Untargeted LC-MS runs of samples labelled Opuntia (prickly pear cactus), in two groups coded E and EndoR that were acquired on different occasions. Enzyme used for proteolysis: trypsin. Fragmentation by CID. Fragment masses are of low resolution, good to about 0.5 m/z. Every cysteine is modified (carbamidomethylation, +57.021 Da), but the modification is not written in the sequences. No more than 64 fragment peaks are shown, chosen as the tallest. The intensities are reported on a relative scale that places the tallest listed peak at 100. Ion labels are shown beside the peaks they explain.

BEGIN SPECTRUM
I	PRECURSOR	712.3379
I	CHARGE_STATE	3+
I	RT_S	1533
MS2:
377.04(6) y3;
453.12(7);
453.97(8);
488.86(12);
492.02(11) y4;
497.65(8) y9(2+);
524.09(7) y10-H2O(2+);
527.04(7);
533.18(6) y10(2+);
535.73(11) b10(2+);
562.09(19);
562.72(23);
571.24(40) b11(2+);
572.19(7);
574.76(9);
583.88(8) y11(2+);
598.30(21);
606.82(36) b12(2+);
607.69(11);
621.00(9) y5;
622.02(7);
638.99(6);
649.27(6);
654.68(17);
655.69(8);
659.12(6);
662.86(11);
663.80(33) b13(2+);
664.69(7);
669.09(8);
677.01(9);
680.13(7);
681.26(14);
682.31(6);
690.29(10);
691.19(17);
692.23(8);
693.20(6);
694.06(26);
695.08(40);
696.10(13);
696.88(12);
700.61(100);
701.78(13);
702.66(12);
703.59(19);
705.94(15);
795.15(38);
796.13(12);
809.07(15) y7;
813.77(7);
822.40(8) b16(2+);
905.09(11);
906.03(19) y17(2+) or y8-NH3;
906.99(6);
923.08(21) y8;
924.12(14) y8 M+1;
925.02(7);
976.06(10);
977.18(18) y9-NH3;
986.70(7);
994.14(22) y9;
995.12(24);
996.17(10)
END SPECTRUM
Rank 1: KPVTEVEGETAANTSEDTEK (secure, 99%)
Modifications: none | Molecular formula: C87H143N23O39 | Calculated mass: 2133.9914 Da | Explained intensity: 31% | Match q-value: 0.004